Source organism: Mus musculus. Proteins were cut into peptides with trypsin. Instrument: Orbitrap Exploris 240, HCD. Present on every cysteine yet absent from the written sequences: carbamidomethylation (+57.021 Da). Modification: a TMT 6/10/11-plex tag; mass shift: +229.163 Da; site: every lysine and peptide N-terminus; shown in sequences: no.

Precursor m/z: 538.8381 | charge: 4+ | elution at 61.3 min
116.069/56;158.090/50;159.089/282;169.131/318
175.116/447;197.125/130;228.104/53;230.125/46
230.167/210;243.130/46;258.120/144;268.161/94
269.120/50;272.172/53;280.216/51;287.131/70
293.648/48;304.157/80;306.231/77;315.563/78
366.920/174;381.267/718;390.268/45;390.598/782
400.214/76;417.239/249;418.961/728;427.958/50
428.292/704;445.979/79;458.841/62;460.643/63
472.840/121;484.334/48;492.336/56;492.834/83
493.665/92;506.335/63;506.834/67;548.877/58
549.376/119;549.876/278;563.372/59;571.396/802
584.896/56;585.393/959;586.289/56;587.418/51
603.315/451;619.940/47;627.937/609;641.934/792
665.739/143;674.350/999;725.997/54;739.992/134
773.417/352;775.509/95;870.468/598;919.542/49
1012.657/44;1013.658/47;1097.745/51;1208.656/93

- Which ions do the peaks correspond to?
  175.116 is y1 +R, 304.157 is y2 +E, 417.239 is y3 +L, 603.315 is y4 +W, 674.350 is y5 +A, 773.417 is y6 +V, 870.468 is y7 +P, 1208.656 is y11, 587.418 is b1 +K, 472.840 is b2 2+ +K, 315.563 is b2 3+, 549.876 is b4 2+ +PG, 366.920 is b4 3+, 585.393 is b5 2+ +A, 390.598 is b5 3+, 641.934 is b6 2+ +L, 428.292 is b6 3+, 460.643 is b7 3+ +P, 739.992 is b8 2+ +V, 493.665 is b8 3+, 775.509 is b9 2+ +A, 158.090 is y1-NH3, 287.131 is y2-NH3, 400.214 is y3-NH3, 586.289 is y4-NH3, 293.648 is y4-NH3 2+, 169.131 is int PV-CO, 197.125 is int PV, 230.125 is int AW-CO, 243.130 is int LE, 258.120 is int AW, 268.161 is int PVA, 159.089 is immonium W, 230.167 is tag ion

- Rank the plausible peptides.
  KKPGALPVAWLER
P(correct): 99%
Alternative assignments: none

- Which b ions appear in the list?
  b1, b2, b4, b5, b6, b7, b8 and b9.

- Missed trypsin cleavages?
  The sequence shows 1: after K1.